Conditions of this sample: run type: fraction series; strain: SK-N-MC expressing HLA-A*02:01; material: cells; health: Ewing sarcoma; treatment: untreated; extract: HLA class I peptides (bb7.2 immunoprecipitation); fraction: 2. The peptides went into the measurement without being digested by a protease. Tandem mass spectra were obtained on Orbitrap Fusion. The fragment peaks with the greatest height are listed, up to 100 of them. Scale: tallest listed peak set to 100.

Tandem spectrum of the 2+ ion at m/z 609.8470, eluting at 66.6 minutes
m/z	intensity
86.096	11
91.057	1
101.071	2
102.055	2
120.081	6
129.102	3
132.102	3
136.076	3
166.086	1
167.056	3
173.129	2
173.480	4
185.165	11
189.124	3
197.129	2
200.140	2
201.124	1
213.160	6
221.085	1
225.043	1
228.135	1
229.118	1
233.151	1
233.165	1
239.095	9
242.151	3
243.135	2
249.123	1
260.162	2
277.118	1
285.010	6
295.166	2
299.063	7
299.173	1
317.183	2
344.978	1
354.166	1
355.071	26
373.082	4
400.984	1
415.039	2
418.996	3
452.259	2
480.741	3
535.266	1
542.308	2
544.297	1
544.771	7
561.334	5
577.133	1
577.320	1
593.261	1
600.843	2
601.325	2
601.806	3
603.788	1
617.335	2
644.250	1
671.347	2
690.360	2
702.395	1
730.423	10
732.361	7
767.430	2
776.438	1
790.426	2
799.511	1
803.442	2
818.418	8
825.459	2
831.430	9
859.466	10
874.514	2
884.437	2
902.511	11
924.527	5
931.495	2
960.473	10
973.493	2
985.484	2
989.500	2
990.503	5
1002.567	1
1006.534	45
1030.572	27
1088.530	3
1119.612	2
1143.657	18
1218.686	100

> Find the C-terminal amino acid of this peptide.
G (glycine).

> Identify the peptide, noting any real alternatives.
{"VLFEGRTVQLG": "99%"}

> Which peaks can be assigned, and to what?
86.096	imm(L/I)
101.071	imm(Q)
102.055	imm(E)
120.081	imm(F)
185.165	a2
189.124	y2
213.160	b2
299.173	y3-H2O
317.183	y3
600.843	prec-H2O++
702.395	b6
730.423	y7
803.442	b7
859.466	y8
874.514	a8
902.511	b8
989.500	y9-NH3
1006.534	y9
1030.572	b9
1119.612	y10
1143.657	b10
1218.686	prec
Looks chimeric with: KLM[Oxidation]DLDVEQL/2 at m/z 610.32, with y1 132.102, y2 260.162, b5 617.335, b6 732.361, b7 831.430, b8 960.473, b9 1088.530